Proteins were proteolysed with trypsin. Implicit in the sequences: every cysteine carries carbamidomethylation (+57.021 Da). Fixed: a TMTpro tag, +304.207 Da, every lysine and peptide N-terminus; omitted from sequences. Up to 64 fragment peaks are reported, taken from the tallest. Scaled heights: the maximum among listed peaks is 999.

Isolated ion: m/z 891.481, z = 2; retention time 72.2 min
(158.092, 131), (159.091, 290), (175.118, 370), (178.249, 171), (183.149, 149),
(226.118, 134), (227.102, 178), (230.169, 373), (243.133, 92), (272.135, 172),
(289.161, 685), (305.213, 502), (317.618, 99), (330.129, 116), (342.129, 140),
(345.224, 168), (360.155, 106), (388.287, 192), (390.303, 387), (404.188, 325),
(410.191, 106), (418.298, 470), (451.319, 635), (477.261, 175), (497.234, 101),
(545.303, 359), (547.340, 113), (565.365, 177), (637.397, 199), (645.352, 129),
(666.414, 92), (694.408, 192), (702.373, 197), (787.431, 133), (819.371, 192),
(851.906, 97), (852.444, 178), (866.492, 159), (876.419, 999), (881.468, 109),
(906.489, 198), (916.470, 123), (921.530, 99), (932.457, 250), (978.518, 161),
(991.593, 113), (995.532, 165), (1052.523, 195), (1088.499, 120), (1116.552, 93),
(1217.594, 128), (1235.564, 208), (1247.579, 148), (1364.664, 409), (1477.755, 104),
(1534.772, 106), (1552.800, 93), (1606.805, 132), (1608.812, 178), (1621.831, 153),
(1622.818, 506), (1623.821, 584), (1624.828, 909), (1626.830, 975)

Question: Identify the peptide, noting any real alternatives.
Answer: IFTAEELEAEIGR [very strong]

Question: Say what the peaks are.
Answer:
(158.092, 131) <y1-17>, (159.091, 290) <none>, (175.118, 370) <y1>, (178.249, 171) <none>, (183.149, 149) <none>,
(226.118, 134) <none>, (227.102, 178) <none>, (230.169, 373) <none>, (243.133, 92) <none>, (272.135, 172) <none>,
(289.161, 685) <none>, (305.213, 502) <whole tag>, (317.618, 99) <none>, (330.129, 116) <internal AEE>, (342.129, 140) <none>,
(345.224, 168) <y3>, (360.155, 106) <none>, (388.287, 192) <none>, (390.303, 387) <a1>, (404.188, 325) <none>,
(410.191, 106) <none>, (418.298, 470) <b1>, (451.319, 635) <none>, (477.261, 175) <none>, (497.234, 101) <none>,
(545.303, 359) <y5>, (547.340, 113) <none>, (565.365, 177) <b2>, (637.397, 199) <none>, (645.352, 129) <none>,
(666.414, 92) <b3>, (694.408, 192) <none>, (702.373, 197) <none>, (787.431, 133) <y7>, (819.371, 192) <none>,
(851.906, 97) <none>, (852.444, 178) <none>, (866.492, 159) <b5>, (876.419, 999) <none>, (881.468, 109) <none>,
(906.489, 198) <none>, (916.470, 123) <y8>, (921.530, 99) <none>, (932.457, 250) <none>, (978.518, 161) <none>,
(991.593, 113) <none>, (995.532, 165) <b6>, (1052.523, 195) <none>, (1088.499, 120) <none>, (1116.552, 93) <y10>,
(1217.594, 128) <y11>, (1235.564, 208) <none>, (1247.579, 148) <none>, (1364.664, 409) <y12>, (1477.755, 104) <none>,
(1534.772, 106) <none>, (1552.800, 93) <none>, (1606.805, 132) <none>, (1608.812, 178) <none>, (1621.831, 153) <none>,
(1622.818, 506) <none>, (1623.821, 584) <none>, (1624.828, 909) <none>, (1626.830, 975) <none>

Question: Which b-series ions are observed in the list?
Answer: b1, b2, b3, b5 and b6.

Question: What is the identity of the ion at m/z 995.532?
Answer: m/z 995.532 is labelled b6, which refers to the first 6 residues (IFTAEE), charge 1+.